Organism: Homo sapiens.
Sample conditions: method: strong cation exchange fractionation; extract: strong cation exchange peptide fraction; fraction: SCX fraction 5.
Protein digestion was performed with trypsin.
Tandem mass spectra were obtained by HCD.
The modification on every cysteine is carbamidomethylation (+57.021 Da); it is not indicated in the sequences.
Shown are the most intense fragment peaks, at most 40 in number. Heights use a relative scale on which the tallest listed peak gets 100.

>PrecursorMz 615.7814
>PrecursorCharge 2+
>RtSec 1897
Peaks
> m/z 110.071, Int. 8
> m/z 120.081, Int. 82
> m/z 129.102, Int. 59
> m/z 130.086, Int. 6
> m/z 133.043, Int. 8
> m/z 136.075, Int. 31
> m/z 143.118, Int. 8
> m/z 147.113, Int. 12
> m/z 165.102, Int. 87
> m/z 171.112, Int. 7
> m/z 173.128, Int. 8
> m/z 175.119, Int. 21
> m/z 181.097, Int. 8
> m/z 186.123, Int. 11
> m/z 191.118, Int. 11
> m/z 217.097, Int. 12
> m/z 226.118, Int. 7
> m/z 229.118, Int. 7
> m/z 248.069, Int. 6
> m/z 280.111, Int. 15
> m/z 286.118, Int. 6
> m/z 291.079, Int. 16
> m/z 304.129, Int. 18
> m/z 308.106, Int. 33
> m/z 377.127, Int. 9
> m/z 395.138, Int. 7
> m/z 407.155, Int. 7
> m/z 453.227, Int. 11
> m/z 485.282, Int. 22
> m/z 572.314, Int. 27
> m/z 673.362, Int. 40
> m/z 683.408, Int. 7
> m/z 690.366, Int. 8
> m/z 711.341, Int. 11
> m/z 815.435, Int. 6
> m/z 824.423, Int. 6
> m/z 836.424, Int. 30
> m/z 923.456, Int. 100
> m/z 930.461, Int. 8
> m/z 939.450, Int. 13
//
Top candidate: FCSYTSPNVR
Confidence: 0.99
Modified residues: only the fixed ones
Molecular formula: C53H79N15O17S
Calculated monoisotopic mass: 1229.5499 Da
Intensity explained: 55%
Backbone bonds with an ion: 6 of 9
Source protein: Zinc finger protein 462 (ZNF462, Q96JM2)
Organism: Homo sapiens
Residues the ladder does not order: F1-C2, P7-V9
Ions assigned: 120.081 imm F, 133.043 imm C(cam), 136.075 imm Y, 175.119 y1, 248.069 internal CS, 280.111 a2, 308.106 b2, 377.127 b3-H2O, 395.138 b3, 453.227 y8-H2O++, 485.282 y4, 572.314 y5, 673.362 y6, 836.424 y7, 923.456 y8